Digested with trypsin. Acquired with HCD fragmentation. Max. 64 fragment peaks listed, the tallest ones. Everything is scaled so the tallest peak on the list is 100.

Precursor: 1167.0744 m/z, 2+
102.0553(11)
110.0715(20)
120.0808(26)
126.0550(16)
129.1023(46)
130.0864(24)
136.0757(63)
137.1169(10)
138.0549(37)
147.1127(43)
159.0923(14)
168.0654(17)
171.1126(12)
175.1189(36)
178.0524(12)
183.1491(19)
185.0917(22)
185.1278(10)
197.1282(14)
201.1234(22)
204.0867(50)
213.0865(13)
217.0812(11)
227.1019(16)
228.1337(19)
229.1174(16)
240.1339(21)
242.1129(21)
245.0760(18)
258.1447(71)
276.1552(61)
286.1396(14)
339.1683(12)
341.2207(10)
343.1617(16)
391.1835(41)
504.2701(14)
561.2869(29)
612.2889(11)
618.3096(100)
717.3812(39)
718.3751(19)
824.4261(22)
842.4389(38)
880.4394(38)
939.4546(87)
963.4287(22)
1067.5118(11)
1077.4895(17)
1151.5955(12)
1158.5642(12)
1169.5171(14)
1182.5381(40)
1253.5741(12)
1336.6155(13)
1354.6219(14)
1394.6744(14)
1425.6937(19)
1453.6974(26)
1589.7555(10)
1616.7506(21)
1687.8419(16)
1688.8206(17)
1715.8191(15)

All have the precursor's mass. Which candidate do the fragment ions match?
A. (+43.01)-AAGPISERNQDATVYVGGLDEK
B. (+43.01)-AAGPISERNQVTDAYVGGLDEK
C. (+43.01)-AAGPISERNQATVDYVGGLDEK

Answer: A

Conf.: 98%
Identified fragments: {"y6": 618.3096, "b9": 939.4546, "y2-H2O": 258.1447, "immonium Y": 136.0757, "y2": 276.1552, "y1-H2O": 129.1023, "y1": 147.1127, "y3": 391.1835, "b11": 1182.5381, "y7": 717.3812, "y8": 880.4394, "y5": 561.2869, "b14": 1453.6974, "y1-NH3": 130.0864, "internal IS": 201.1234, "b15": 1616.7506, "internal GGL": 228.1337, "internal DE": 245.0760, "internal LD": 229.1174, "internal GGLD": 343.1617, "a16": 1687.8419, "b16": 1715.8191, "internal GLD": 286.1396, "y13": 1394.6744, "b13": 1354.6219, "y4": 504.2701, "b13-H2O": 1336.6155, "y11": 1151.5955, "b12": 1253.5741, "internal GL": 171.1126, "precursor-NH3++": 1158.5642, "internal SE": 217.0812, "immonium E": 102.0553, "b10": 1067.5118}